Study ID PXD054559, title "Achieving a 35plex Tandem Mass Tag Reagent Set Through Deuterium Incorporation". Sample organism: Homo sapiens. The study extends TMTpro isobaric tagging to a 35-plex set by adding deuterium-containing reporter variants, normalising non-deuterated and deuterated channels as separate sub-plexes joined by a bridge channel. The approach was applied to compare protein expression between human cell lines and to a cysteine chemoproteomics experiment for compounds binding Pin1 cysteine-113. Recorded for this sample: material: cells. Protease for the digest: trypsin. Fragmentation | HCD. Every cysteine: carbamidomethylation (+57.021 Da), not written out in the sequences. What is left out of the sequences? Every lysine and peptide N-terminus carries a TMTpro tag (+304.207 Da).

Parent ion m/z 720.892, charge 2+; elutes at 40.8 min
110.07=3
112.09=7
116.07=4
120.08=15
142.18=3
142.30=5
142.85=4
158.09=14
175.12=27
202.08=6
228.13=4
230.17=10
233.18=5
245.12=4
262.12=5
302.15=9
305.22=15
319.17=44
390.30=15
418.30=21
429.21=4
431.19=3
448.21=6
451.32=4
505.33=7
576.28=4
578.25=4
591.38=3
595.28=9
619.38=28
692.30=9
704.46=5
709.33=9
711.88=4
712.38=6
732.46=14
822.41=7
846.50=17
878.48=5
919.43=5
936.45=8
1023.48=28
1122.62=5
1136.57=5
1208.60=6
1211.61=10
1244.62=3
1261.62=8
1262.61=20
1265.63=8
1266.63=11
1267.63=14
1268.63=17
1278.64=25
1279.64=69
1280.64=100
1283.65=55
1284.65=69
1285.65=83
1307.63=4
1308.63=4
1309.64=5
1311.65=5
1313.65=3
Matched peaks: 175.12 = y1 +R, 319.17 = y3 +GS, 448.21 = y4 +E, 595.28 = y5 +F, 709.33 = y6 +N, 822.41 = y7 +I, 936.45 = y8 +N, 1023.48 = y9 +S, 418.30 = b1 +I, 505.33 = b2 +S, 619.38 = b3 +N, 732.46 = b4 +I, 846.50 = b5 +N, 1122.62 = b7 +FE, 158.09 = y1-NH3, 245.12 = y2-NH3, 302.15 = y3-NH3, 431.19 = y4-NH3, 578.25 = y5-NH3, 692.30 = y6-NH3, 919.43 = y8-NH3, 390.30 = a1, 591.38 = a3, 704.46 = a4, 711.88 = p-H2O++, 712.38 = p-NH3++, 429.21 = int(SNIN), 112.09 = immonium R-NH3, 120.08 = immonium F, 305.22 = tag ion
Best match: ISNINFEGSR
Conf.: 99%
PTMs: only the fixed ones | Chemical formula: C56[13C]7H102N16[15N]2O20 | Calculated mass: 1439.7693 Da | Matched intensity: 38% | Stretches of unproven order: G8-S9